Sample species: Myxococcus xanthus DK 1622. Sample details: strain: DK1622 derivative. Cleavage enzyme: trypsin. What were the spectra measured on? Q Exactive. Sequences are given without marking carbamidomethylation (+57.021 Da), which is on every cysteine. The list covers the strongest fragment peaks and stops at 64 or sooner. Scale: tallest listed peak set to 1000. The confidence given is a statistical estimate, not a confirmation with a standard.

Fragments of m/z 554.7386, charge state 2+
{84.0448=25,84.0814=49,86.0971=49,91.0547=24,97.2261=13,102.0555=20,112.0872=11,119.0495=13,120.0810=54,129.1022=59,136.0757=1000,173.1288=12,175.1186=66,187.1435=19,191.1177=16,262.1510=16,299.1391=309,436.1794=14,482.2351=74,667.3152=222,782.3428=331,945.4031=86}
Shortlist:
  YYDGQGYSR: confident
Modified residues: none | Chemical formula: C49H65N13O17 | Calculated monoisotopic mass: 1107.4621 Da | Bonds covered: 6 of 8 | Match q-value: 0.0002 | From protein: TonB-dependent receptor (MXAN_7331, Q1CVX9) | Neutral mass: 1107.463 Da | Residues the ladder does not order: G4-Q5, G6-Y7
Identified fragments:
{84.0448=25 immonium Q-NH3,84.0814=49 unknown,86.0971=49 unknown,91.0547=24 unknown,97.2261=13 unknown,102.0555=20 unknown,112.0872=11 immonium R-NH3,119.0495=13 unknown,120.0810=54 unknown,129.1022=59 unknown,136.0757=1000 immonium Y,173.1288=12 unknown,175.1186=66 y1,187.1435=19 unknown,191.1177=16 unknown,262.1510=16 y2,299.1391=309 a2,436.1794=14 internal QGYS,482.2351=74 y4,667.3152=222 y6,782.3428=331 y7,945.4031=86 y8}